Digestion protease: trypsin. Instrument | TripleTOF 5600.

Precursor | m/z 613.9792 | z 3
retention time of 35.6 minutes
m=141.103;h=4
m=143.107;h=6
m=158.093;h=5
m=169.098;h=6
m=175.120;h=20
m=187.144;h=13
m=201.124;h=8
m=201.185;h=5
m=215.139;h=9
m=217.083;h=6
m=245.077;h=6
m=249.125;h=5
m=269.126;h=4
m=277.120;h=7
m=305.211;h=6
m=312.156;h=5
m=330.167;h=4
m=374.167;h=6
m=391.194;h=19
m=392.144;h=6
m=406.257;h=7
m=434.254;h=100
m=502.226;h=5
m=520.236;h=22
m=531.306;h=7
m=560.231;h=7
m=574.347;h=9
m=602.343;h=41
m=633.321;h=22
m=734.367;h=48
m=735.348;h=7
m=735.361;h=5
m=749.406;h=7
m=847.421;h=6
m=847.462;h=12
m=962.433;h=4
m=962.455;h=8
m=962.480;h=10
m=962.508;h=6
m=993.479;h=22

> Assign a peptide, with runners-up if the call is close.
[iTRAQ8plex]-EPAFEDITLESER
Estimated confidence: 0.99
Alternative assignments: nothing close

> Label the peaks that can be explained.
434.254 b1, 734.367 y6, 602.343 b3, 633.321 y5, 520.236 y4, 993.479 b6, 175.120 y1, 391.194 y3, 187.144 internal-IT-CO, 847.462 y7, 962.480 y8, 574.347 a3, 215.139 internal-IT, 749.406 b4, 406.257 a1, 531.306 b2, 277.120 internal-FE, 560.231 internal-PAFED, 305.211 tag ion, 169.098 internal-PA, 217.083 internal-ES, 245.077 internal-ED, 374.167 y3-NH3, 392.144 internal-FED, 158.093 y1-NH3, 502.226 y4-H2O, 312.156 internal-DIT-H2O, 249.125 internal-FE-CO, 330.167 internal-DIT, 141.103 internal-PA-CO

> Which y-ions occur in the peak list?
y1, y3, y4, y5, y6, y7 and y8.